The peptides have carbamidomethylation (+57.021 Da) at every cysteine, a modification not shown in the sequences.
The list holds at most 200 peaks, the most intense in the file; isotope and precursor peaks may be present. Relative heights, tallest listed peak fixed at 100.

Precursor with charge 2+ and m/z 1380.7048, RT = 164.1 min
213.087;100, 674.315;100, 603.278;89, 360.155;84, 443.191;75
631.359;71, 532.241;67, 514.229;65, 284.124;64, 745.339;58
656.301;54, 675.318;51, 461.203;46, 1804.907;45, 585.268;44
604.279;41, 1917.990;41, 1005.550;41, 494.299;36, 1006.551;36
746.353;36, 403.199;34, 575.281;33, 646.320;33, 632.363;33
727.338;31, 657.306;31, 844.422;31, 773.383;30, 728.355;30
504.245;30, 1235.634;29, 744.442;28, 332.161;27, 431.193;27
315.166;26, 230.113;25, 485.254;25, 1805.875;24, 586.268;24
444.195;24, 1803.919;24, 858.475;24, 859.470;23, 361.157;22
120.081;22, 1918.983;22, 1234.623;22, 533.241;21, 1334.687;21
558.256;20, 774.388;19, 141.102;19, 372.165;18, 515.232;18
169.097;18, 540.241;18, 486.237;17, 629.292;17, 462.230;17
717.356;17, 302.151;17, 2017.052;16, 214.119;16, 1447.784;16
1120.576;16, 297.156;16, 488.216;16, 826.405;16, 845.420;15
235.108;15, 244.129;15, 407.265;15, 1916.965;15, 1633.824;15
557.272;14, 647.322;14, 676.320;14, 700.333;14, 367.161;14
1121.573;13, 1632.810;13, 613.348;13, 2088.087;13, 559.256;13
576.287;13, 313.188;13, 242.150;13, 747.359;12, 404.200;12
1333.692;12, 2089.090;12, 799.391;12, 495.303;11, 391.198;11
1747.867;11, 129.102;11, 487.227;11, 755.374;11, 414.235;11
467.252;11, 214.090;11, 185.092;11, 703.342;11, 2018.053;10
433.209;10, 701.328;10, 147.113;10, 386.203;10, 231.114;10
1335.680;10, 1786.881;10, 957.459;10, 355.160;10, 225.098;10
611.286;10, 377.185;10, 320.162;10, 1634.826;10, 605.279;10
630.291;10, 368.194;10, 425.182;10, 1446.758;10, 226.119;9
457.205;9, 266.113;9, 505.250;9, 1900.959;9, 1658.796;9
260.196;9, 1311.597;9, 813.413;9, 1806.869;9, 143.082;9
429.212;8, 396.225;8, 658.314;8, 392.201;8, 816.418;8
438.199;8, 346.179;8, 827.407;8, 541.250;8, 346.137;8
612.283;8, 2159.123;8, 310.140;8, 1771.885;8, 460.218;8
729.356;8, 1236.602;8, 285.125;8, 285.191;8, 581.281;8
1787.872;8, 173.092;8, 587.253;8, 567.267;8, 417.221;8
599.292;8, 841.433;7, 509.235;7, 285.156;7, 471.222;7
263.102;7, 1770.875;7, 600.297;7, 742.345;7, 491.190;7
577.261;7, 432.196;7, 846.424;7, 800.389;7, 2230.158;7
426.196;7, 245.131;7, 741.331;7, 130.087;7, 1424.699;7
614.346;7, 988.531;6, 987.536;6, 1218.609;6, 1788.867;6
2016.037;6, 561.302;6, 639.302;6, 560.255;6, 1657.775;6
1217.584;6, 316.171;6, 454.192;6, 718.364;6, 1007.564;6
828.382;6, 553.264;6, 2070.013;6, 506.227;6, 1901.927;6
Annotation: 147.113 = y(1) +K, 260.196 = y(2) +I, 407.265 = y(3) +F, 494.299 = y(4) +S, 631.359 = y(5) +H, 744.442 = y(6) +L, 858.475 = y(7) +N, 1005.550 = y(8) +F, 1120.576 = y(9) +D, 1234.623 = y(10) +N, 1333.692 = y(11) +V, 1803.919 = y(16), 169.097 = b(2) +AP, 284.124 = b(3) +D, 431.193 = b(4) +F, 532.241 = b(5) +T, 603.278 = b(6) +A, 674.315 = b(7) +A, 844.422 = b(9) +AV, 129.102 = y(1)-H2O, 130.087 = y(1)-NH3, 613.348 = y(5)-H2O, 987.536 = y(8)-H2O, 988.531 = y(8)-NH3, 1217.584 = y(10)-NH3, 1786.881 = y(16)-NH3, 266.113 = b(3)-H2O, 514.229 = b(5)-H2O, 585.268 = b(6)-H2O, 656.301 = b(7)-H2O, 727.338 = b(8)-H2O, 826.405 = b(9)-H2O, 141.102 = a(2), 403.199 = a(4), 504.245 = a(5), 575.281 = a(6), 646.320 = a(7), 143.082 = internal AA, 173.092 = internal TA, 185.092 = internal PD-CO, 213.087 = internal PD, 214.119 = internal VN, 225.098 = internal HS, 226.119 = internal TAA-H2O, 235.108 = internal SF, 242.150 = internal AAV, 244.129 = internal TAA, 263.102 = internal DF, 285.156 = internal LGN, 302.151 = internal FTA-H2O, 313.188 = internal AAAV, 315.166 = internal TAAA, 320.162 = internal FTA, 360.155 = internal PDF, 372.165 = internal HSF, 391.198 = internal FTAA, 461.203 = internal PDFT, 485.254 = internal LHSF, 491.190 = internal NDFN, 120.081 = imm. F, 214.090 = internal PD M+1, 285.125 = b(3) M+1, 316.171 = internal TAAA M+1, 361.157 = internal PDF M+1, 404.200 = a(4) M+1, 432.196 = b(4) M+1, 495.303 = y(4) M+1, 505.250 = a(5) M+1, 515.232 = b(5)-H2O M+1, 533.241 = b(5) M+1, 576.287 = a(6) M+1, 586.268 = b(6)-H2O M+1, 604.279 = b(6) M+1, 605.279 = b(6) M+2, 614.346 = y(5)-H2O M+1, 632.363 = y(5) M+1, 647.322 = a(7) M+1, 657.306 = b(7)-H2O M+1, 658.314 = b(7)-H2O M+2, 675.318 = b(7) M+1, 676.320 = b(7) M+2, 827.407 = b(9)-H2O M+1, 845.420 = b(9) M+1, 846.424 = b(9) M+2, 1006.551 = y(8) M+1, 1121.573 = y(9) M+1, 1235.634 = y(10) M+1, 1787.872 = y(16)-NH3 M+1, 1788.867 = y(16)-NH3 M+2, 1804.907 = y(16) M+1
Call: APDFTAAAVLGNGEIVNDFNLHSFIK, firm, 99%
Modifications: none | Theoretical neutral mass: 2759.3919 Da | Error: +1.1 ppm | Bonds covered: 19 of 25 | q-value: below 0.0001 | Protein's organism: Proteus mirabilis

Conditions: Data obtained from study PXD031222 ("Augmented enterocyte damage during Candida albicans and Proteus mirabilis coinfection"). The study's record names Candida albicans and Proteus mirabilis HI4320. Experimental condition: strain: HI4320; medium: KBM cell culture medium; treatment: none (unconditioned medium); time: 5 h. Protease: trypsin. The peptides were measured on Q Exactive HF.